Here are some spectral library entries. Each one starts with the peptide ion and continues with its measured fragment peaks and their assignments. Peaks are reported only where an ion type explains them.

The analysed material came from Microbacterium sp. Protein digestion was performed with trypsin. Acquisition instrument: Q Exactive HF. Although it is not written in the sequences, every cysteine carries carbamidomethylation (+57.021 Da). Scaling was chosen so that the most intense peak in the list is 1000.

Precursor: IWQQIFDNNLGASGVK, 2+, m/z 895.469
147.11=94 (y1)
159.09=156 (Imm-W)
257.12=158 (internal-QQ)
272.18=481 (a2)
300.17=687 (b2)
315.14=364 (internal-WQ)
390.24=112 (y4)
428.23=276 (b3)
443.20=124 (internal-WQQ)
518.29=340 (y6)
556.29=272 (b4)
745.42=98 (y8)
859.46=272 (y9)
974.49=409 (y10)
1121.56=1000 (y11)
1234.64=460 (y12)
1345.67=150 (y13-NH3)
1362.71=235 (y13)
1473.74=144 (y14-NH3)
Conf.: very strong

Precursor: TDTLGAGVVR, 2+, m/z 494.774
74.06=293 (a1)
86.10=324 (Imm-L/I)
129.07=96 (internal-GA)
175.12=101 (y1)
189.09=186 (a2)
217.08=473 (b2)
300.12=148 (b3-H2O)
318.13=126 (b3)
430.28=125 (y4)
501.31=143 (y5)
558.33=1000 (y6)
671.42=303 (y7)
772.47=314 (y8)
Conf.: very strong

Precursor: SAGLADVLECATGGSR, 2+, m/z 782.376
131.08=99 (a2)
143.12=106 (internal-GL-CO)
159.08=117 (b2)
171.11=92 (internal-GL)
216.10=630 (b3)
301.19=261 (a4)
329.18=103 (b4)
376.19=92 (y4)
477.24=75 (y5)
515.24=107 (b6)
548.28=61 (y6)
596.30=83 (b7-H2O)
708.31=329 (y7)
837.35=634 (y8)
950.43=1000 (y9)
1049.50=354 (y10)
1164.52=629 (y11)
1235.56=674 (y12)
Conf.: very strong

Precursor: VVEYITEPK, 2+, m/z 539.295
86.10=96 (Imm-L/I)
136.08=20 (Imm-Y)
171.15=1000 (a2)
199.14=348 (b2)
226.16=27 (y2-H2O)
229.12=24 (y4-NH3++)
244.17=478 (y2)
265.12=26 (internal-EY-CO)
277.15=25 (internal-YI)
293.11=72 (internal-EY)
328.19=34 (b3)
355.20=106 (y3-H2O)
406.20=21 (internal-EYI)
474.26=138 (y4)
507.24=24 (internal-EYIT)
587.34=96 (y5)
750.40=173 (y6)
861.44=38 (y7-H2O)
879.44=334 (y7)
978.52=75 (y8)
Conf.: very strong